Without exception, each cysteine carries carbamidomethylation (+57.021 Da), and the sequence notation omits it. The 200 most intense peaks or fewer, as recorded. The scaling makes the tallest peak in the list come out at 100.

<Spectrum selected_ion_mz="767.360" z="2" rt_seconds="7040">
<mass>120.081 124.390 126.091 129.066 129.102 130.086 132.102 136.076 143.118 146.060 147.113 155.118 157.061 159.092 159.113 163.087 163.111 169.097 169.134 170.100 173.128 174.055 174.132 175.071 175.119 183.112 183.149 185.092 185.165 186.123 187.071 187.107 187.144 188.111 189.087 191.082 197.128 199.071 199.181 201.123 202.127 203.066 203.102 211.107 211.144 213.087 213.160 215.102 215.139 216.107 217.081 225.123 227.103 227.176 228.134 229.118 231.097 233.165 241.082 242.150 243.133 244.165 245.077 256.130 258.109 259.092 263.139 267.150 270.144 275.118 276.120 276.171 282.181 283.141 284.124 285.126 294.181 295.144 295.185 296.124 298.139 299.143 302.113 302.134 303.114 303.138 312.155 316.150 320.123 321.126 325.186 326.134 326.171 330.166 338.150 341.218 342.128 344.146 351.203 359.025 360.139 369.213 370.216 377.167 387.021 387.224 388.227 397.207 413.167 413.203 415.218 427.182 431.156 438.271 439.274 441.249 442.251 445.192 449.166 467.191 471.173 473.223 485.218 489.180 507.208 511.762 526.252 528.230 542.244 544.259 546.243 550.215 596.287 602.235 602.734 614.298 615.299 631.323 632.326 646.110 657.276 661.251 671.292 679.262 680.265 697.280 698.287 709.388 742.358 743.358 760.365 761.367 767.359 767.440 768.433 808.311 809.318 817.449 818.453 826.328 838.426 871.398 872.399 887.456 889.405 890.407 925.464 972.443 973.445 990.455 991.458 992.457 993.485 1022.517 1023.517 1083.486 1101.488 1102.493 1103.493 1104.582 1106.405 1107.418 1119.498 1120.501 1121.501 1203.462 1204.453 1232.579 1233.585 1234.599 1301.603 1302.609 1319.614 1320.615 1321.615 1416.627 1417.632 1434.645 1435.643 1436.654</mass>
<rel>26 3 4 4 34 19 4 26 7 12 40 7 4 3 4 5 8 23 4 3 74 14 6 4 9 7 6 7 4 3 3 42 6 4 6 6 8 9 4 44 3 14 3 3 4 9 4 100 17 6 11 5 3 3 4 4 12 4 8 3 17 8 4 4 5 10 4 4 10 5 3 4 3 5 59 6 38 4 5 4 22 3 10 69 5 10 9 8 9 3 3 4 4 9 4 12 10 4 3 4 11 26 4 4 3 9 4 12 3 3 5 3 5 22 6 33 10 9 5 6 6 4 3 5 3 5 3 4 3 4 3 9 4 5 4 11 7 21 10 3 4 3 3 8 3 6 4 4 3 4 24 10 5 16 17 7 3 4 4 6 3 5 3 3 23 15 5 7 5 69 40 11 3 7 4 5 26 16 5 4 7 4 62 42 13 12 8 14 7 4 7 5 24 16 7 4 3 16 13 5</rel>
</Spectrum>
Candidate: VDSLETEEW[Trp->Kynurenin]FFK, 0.90
Elemental formula: C71H100N14O24 | Monoisotopic mass: 1532.7035 Da | Intensity explained: 71% | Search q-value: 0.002 | Source protein: Tyrosine-protein kinase HCK (HCK, P08631) | Position in protein: 136-147 | Taxon: Homo sapiens | Residues whose order the peaks leave open: none
Marked peaks:
120.081 imm F
129.102 y1-H2O
130.086 y1-NH3
147.113 y1
159.092 imm W
173.128 internal SL-CO
174.132 internal SL-CO M+1
175.071 internal DS-CO
183.112 internal SL-H2O
187.107 a2
188.111 a2 M+1
201.123 internal SL
202.127 internal SL M+1
203.066 internal DS
203.102 internal ET-CO
213.087 internal ET-H2O
215.102 b2
215.139 internal LE-CO
216.107 b2 M+1
225.123 internal LE-H2O
231.097 internal ET
241.082 internal EE-H2O
243.133 internal LE
259.092 internal EE
267.150 internal FF-CO
276.171 y2-H2O
284.124 b3-H2O
285.126 b3-H2O M+1
294.181 y2
295.144 internal FF
295.185 y2 M+1
298.139 internal DSL-H2O
299.143 internal DSL-H2O M+1
302.113 internal EW[Trp->Kynurenin]-H2O
302.134 b3
303.114 internal EW[Trp->Kynurenin]-H2O M+1
303.138 b3 M+1
312.155 internal SLE-H2O
316.150 internal DSL
320.123 internal EW[Trp->Kynurenin]
321.126 internal EW[Trp->Kynurenin] M+1
330.166 internal SLE
338.150 internal W[Trp->Kynurenin]F
342.128 internal ETE-H2O
360.139 internal ETE
387.224 a4
388.227 a4 M+1
397.207 b4-H2O
415.218 b4
431.156 internal EEW[Trp->Kynurenin]-H2O
441.249 y3
442.251 y3 M+1
445.192 internal DSLE
449.166 internal EEW[Trp->Kynurenin]
467.191 internal EW[Trp->Kynurenin]F
473.223 internal LETE
485.218 internal W[Trp->Kynurenin]FF
489.180 internal ETEE
526.252 b5-H2O
544.259 b5
550.215 internal TEEW[Trp->Kynurenin]
614.298 y4-NH3
615.299 y4-NH3 M+1
631.323 y4
632.326 y4 M+1
742.358 y5-H2O
760.365 y5
761.367 y5 M+1
767.359 precursor(2+)
871.398 y6-H2O
872.399 y6-H2O M+1
889.405 y6
890.407 y6 M+1
972.443 y7-H2O
973.445 y7-H2O M+1
990.455 y7
991.458 y7 M+1
992.457 y7 M+2
1101.488 y8-H2O
1102.493 y8-H2O M+1
1103.493 y8-H2O M+2
1119.498 y8
1120.501 y8 M+1
1121.501 y8 M+2
1232.579 y9
1233.585 y9 M+1
1301.603 y10-H2O
1302.609 y10-H2O M+1
1319.614 y10
1320.615 y10 M+1
1321.615 y10 M+2
1416.627 y11-H2O
1417.632 y11-H2O M+1
1434.645 y11
1435.643 y11 M+1
1436.654 y11 M+2

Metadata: The specimen is from Homo sapiens. Sample conditions: strain: MOLM-14; material: cells; genotype: NRAS G12C; extract: multiplexed kinase inhibitor bead enrichment. The digesting enzyme was trypsin. The mass spectrometer used was Q Exactive HF, with HCD as the fragmentation method.